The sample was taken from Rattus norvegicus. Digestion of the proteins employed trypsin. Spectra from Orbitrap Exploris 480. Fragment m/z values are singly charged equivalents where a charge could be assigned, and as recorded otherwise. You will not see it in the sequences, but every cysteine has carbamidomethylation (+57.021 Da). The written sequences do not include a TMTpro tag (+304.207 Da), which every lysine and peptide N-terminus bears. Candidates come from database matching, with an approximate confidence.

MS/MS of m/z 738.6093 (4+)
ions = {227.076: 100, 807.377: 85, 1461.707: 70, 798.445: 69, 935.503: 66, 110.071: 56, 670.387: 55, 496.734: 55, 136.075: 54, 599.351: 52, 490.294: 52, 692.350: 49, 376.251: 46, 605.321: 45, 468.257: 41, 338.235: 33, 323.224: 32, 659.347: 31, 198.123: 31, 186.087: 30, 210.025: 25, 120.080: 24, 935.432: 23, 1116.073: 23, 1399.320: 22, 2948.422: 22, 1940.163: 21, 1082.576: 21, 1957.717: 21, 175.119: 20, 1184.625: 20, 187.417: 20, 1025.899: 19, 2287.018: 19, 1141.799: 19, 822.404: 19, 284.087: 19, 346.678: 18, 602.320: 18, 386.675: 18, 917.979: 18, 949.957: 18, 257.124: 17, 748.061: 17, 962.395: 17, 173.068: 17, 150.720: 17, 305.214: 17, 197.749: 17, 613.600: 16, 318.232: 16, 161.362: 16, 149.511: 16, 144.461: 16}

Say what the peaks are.
175.119 y1; 599.351 y5; 670.387 y6; 798.445 y7; 935.503 y8; 468.257 y8^2+; 1082.576 y9; 1461.707 y12; 376.251 b1; 490.294 b2; 605.321 b3; 692.350 b4; 807.377 b5; 935.432 b6; 186.087 internal QG; 257.124 internal QGA; 110.071 immonium H; 120.080 immonium F; 136.075 immonium Y; 305.214 cleaved tag

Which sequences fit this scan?
ANDSDQGANAEIDYTFHQAPEVVR
Estimated probability: 99%

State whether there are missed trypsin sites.
Missed cleavages: none.

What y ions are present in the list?
y1, y5, y6, y7, y8, y9 and y12.

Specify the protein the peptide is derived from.
Protocadherin 1 (Pcdh1, A0A8I5XVV3), residues 297 to 320 (not unique: other genes encoding it, 1).